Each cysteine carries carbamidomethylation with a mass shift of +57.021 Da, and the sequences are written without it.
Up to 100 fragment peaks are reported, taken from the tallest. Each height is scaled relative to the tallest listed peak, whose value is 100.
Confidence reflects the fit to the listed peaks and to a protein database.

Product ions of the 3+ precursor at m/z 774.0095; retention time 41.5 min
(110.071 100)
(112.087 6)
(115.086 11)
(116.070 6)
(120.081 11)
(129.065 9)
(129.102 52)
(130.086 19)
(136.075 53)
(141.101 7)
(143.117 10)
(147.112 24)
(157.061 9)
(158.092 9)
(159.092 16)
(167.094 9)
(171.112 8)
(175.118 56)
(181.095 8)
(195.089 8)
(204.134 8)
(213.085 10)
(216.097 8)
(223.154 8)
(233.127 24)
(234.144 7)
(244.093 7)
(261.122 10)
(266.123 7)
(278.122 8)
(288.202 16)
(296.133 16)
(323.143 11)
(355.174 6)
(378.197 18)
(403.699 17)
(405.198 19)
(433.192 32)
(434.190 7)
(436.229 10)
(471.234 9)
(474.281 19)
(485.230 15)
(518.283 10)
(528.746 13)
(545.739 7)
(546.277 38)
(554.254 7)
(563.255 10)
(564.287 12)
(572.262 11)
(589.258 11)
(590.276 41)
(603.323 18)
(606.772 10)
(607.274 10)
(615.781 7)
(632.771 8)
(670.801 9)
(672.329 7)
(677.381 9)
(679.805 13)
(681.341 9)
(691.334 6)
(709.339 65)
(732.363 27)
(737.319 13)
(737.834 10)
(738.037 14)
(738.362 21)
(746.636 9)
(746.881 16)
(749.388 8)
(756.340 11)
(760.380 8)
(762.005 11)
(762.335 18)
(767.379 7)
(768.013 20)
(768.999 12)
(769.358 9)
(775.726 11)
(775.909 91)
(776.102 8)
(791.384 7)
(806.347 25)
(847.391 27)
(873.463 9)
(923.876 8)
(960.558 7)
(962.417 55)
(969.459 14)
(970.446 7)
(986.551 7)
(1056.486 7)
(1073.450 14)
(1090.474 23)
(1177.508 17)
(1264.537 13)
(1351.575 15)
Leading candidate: ASHHIYPYSSSQDDEEWLR (prob. 99%)
PTMs: none | Formula: C102H142N28O35 | Error: -5.4 ppm | Share of listed intensity explained: 60% | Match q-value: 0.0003 | Protein: SWI/SNF complex subunit SMARCC1 (SMARCC1, Q92922) | Protein positions: 202-220 | Neutral mass: 2319.007 Da
Peak labels:
- H immonium, 110.071
- R-NH3 immonium, 112.087
- Y immonium, 136.075
- y1-NH3, 158.092
- W immonium, 159.092
- y1, 175.118
- internal-SQ, 216.097
- internal-YP-CO, 233.127
- internal-QD, 244.093
- internal-YP, 261.122
- b3-H2O, 278.122
- y2, 288.202
- b3, 296.133
- b6^2, 355.174
- b7^2, 403.699
- a4, 405.198
- b4, 433.192
- y3, 474.281
- b8^2, 485.230
- a5, 518.283
- b9^2, 528.746
- y8^2, 545.739
- b5, 546.277
- b10-H2O^2, 563.255
- b10^2, 572.262
- y9^2, 589.258
- y4, 603.323
- b11-H2O^2, 606.772
- b11-H2O^2 13C, 607.274
- b11^2, 615.781
- y10^2, 632.771
- b12-H2O^2, 670.801
- b12^2, 679.805
- a6, 681.341
- b6-H2O, 691.334
- b6, 709.339
- y5, 732.363
- b13^2, 737.319
- precursor-H2O^3, 768.013
- y13^2, 806.347
- y6, 847.391
- b16^2, 923.876
- y7, 962.417
- b8, 969.459
- b9, 1056.486
- b18^2, 1073.450
- y8, 1090.474
- y9, 1177.508
- y10, 1264.537
- y11, 1351.575

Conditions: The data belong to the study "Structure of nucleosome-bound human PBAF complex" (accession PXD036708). This one is from Homo sapiens. Sample details: strain: Expi293F; material: purified recombinant PBAF complex bound to acetylated nucleosome; treatment: DSS cross-linking with ADP-BeF3. Proteins were subjected to digestion with trypsin. Fragment spectra were generated by HCD and measured on Q Exactive.